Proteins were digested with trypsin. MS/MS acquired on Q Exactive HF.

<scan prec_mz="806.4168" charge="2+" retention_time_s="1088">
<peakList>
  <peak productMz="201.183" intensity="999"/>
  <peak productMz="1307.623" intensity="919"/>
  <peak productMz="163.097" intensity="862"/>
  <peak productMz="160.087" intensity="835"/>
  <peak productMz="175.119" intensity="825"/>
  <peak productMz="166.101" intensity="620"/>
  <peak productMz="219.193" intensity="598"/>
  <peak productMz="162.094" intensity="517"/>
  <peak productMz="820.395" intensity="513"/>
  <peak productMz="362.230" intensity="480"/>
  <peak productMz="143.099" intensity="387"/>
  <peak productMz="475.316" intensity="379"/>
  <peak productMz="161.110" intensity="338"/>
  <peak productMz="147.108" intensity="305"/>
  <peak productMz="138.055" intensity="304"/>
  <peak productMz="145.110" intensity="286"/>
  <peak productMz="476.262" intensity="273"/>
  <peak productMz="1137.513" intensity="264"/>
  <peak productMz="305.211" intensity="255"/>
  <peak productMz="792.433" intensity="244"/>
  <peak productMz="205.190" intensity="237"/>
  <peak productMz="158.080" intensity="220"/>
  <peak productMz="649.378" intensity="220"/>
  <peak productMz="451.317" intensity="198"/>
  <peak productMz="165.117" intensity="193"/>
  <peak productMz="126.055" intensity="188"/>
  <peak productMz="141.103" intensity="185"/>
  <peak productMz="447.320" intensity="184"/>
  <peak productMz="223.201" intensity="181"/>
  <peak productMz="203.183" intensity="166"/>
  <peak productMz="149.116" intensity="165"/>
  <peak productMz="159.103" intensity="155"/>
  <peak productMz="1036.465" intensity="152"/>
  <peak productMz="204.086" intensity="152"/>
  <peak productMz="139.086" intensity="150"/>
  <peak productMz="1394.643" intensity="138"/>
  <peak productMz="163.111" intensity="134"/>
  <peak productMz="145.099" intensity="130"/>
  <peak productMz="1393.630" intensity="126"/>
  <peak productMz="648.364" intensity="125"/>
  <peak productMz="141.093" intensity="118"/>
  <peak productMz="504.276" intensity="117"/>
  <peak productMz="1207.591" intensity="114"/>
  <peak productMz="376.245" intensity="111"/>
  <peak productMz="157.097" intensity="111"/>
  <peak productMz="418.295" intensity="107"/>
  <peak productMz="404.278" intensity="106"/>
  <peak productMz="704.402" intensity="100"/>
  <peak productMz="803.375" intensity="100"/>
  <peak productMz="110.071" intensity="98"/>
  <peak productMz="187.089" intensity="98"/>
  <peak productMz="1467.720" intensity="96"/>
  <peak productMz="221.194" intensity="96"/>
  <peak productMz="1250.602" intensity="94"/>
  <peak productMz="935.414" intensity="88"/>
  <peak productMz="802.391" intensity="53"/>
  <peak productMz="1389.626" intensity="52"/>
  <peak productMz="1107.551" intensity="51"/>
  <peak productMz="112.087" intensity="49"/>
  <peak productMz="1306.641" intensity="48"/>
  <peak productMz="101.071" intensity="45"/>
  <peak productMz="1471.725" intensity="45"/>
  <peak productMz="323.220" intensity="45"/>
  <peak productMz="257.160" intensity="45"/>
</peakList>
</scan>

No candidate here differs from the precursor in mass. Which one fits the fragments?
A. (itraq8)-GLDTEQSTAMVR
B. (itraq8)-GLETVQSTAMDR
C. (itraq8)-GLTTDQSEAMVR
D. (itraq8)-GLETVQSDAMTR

Best fit: C
The b and y ions that match come to 7 for A, 5 for B, 11 for C and 5 for D.

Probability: 0.99
Peak identities: Imm-Q = 101.071, Imm-R-NH3 = 112.087, y1 = 175.119, y2-NH3 = 257.160, intact tag = 305.211, b1 = 362.230, a2 = 447.320, b2 = 475.316, y4 = 476.262, b5 = 792.433, y7-H2O = 802.391, y7-NH3 = 803.375, y7 = 820.395, y8 = 935.414, y9 = 1036.465, y10 = 1137.513, b9 = 1207.591, y11 = 1250.602